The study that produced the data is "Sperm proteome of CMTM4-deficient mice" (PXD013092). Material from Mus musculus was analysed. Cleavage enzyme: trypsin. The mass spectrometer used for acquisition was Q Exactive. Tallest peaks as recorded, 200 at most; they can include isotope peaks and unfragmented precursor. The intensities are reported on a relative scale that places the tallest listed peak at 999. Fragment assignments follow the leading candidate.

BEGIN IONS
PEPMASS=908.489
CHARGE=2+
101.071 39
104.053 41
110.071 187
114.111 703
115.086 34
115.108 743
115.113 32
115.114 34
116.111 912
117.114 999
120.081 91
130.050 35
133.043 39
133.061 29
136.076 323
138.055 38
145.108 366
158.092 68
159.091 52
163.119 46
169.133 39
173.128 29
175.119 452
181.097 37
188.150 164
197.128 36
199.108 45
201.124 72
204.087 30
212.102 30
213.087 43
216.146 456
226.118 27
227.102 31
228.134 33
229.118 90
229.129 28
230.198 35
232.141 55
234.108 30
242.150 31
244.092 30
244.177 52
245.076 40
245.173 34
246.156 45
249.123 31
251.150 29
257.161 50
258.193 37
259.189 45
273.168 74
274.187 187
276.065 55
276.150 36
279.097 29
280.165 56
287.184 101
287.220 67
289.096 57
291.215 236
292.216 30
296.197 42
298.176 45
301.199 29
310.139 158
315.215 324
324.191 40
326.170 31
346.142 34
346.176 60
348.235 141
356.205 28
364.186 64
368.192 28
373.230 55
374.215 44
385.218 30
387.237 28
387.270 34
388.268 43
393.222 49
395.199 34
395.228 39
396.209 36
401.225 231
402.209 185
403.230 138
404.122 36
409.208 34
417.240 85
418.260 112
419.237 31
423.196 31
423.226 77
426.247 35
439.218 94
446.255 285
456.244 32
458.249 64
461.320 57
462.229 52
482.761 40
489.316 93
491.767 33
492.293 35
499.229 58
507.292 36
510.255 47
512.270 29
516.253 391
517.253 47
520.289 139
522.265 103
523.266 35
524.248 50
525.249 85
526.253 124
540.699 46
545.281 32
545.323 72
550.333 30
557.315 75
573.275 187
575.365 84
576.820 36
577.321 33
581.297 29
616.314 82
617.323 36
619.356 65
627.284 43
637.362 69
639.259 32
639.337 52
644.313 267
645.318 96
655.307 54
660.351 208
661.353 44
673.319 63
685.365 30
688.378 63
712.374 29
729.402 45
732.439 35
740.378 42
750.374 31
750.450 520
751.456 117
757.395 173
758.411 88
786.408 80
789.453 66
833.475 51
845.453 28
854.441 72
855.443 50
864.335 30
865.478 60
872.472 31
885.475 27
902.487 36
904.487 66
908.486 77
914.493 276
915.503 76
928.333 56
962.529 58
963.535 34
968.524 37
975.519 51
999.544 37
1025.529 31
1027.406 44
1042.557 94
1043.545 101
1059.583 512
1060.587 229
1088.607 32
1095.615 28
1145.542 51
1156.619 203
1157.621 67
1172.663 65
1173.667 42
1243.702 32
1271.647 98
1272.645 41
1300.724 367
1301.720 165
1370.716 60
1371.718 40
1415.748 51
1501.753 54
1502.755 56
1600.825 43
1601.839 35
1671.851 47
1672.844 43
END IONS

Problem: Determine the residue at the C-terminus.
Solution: Arginine, i.e. R.

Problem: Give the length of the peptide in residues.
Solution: 15 residues long.

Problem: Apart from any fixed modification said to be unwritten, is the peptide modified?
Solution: Modified: yes (an iTRAQ 4-plex tag on the N-terminus).

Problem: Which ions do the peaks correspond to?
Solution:
175.119  y1
274.187  y2
403.230  y3
914.493  y8
1043.545  y9
1156.619  y10
1271.647  y11
1370.716  y12
1501.753  y13
1600.825  y14
216.146  b1
315.215  b2
446.255  b3
545.323  b4
660.351  b5
158.092  y1-NH3
257.161  y2-NH3
385.218  y3-H2O
1025.529  y9-H2O
188.150  a1
287.220  a2
418.260  a3
908.486  precursor++
280.165  int(PTV-H2O)
298.176  int(PTV)
346.142  int(MVD)
512.270  int(PTVVD)
104.053  imm. M
145.108  whole tag
114.111  reporter
115.108  reporter
115.113  reporter
115.114  reporter
116.111  reporter
117.114  reporter
661.353  b5 M+1
915.503  y8 M+1
1157.621  y10 M+1
1272.645  y11 M+1
1371.718  y12 M+1
1502.755  y13 M+1
1601.839  y14 M+1

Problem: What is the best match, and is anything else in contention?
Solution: [iTRAQ4plex]-AVMVDLEPTVVDEVR
Assignment confidence: 0.99
Other possibilities: none in contention

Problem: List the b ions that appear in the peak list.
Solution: b1, b2, b3, b4 and b5.

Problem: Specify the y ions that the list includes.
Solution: y1, y2, y3, y8, y9, y10, y11, y12, y13 and y14.